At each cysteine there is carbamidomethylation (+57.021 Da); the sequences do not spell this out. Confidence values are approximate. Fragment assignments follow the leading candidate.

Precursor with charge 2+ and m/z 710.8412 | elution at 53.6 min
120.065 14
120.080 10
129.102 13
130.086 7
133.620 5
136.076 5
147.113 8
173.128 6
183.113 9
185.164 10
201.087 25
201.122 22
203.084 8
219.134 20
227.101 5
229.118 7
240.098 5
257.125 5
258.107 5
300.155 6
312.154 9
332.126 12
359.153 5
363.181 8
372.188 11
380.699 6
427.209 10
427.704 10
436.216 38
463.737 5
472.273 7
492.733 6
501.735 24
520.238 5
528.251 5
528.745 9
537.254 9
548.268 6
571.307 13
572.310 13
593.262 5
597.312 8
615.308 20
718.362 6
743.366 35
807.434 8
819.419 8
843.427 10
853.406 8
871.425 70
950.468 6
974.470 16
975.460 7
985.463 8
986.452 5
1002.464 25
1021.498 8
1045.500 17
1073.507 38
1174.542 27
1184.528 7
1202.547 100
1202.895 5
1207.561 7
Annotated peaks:
* 120.07 = y1
* 219.13 = y2
* 615.31 = b5
* 743.37 = b6
* 372.19 = b6^2
* 871.43 = b7
* 436.22 = b7^2
* 1002.46 = b8
* 501.74 = b8^2
* 1073.51 = b9
* 537.25 = b9^2
* 1202.55 = b10
* 201.12 = y2-18
* 363.18 = b6-18^2
* 427.21 = b7-18^2
* 427.70 = b7-17^2
* 492.73 = b8-18^2
* 528.25 = b9-18^2
* 528.75 = b9-17^2
* 1184.53 = b10-18
* 593.26 = b10-17^2
* 843.43 = a7
* 974.47 = a8
* 1045.50 = a9
* 1174.54 = a10
* 201.09 = int AE
* 203.08 = int MA
* 229.12 = int EV
* 257.13 = int QQ
* 300.16 = int AEV
* 332.13 = int MAE
Peptide matches: {"ERESLQQMAEVT": "firm, 99%"}
Mods: none
Formula: C57H97N17O23S
Backbone bonds with an ion: 7 of 11
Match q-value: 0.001
From protein: Glucosidase 2 subunit beta (PRKCSH, P14314)
Residues: 123-134
Precursor neutral mass: 1419.668 Da
Specificity: one end was not made by the enzyme

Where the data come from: The biological material was derived from Homo sapiens. The sample: material: L-PRF conditioned medium; extract: conditioned medium, 3 kDa ultrafiltration. The protein sample was treated with trypsin for digestion. Acquisition: HCD on LTQ Orbitrap Elite.